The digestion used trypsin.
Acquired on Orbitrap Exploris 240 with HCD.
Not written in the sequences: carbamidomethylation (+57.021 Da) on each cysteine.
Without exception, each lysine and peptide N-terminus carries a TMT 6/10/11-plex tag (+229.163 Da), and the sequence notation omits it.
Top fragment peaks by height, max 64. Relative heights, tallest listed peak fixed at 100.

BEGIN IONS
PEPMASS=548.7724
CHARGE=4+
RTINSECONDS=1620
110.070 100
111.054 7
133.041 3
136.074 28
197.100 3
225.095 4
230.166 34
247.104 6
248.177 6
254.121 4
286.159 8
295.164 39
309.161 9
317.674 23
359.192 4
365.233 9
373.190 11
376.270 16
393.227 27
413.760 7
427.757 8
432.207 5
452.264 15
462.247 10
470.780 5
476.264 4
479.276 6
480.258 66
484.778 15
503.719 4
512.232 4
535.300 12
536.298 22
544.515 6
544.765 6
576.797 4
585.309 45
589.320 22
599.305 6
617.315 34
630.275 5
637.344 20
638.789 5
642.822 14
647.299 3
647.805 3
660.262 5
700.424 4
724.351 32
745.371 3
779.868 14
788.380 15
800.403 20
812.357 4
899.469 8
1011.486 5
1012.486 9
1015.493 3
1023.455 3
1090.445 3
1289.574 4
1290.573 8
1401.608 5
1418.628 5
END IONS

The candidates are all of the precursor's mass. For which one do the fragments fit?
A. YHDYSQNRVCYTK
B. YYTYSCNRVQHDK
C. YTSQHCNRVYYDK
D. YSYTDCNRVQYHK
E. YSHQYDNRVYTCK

E - YSHQYDNRVYTCK. Matched b and y ions: 8 for A, 2 for B, 2 for C, 5 for D and 17 for E.

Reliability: 99%
Annotated peaks: H immonium = 110.070, C(cam) immonium = 133.041, Y immonium = 136.074, int. SH-CO = 197.100, int. SH = 225.095, whole tag = 230.166, b3^2 = 309.161, a1 = 365.233, b4^2 = 373.190, y1 = 376.270, b1 = 393.227, a2 = 452.264, b2-H2O = 462.247, b2 = 480.258, b6-NH3^2 = 503.719, b6^2 = 512.232, y2 = 536.298, precursor-NH3^4 = 544.515, precursor-NH3^4 iso1 = 544.765, y7-NH3^2 = 576.797, y7^2 = 585.309, a3 = 589.320, b3-H2O = 599.305, b3 = 617.315, y3 = 637.344, b8-NH3^2 = 638.789, y8^2 = 642.822, b8^2 = 647.299, b8^2 iso1 = 647.805, y9^2 = 724.351, b4 = 745.371, y10-NH3^2 = 779.868, y10^2 = 788.380, y4 = 800.403, y5 = 899.469, b6 = 1023.455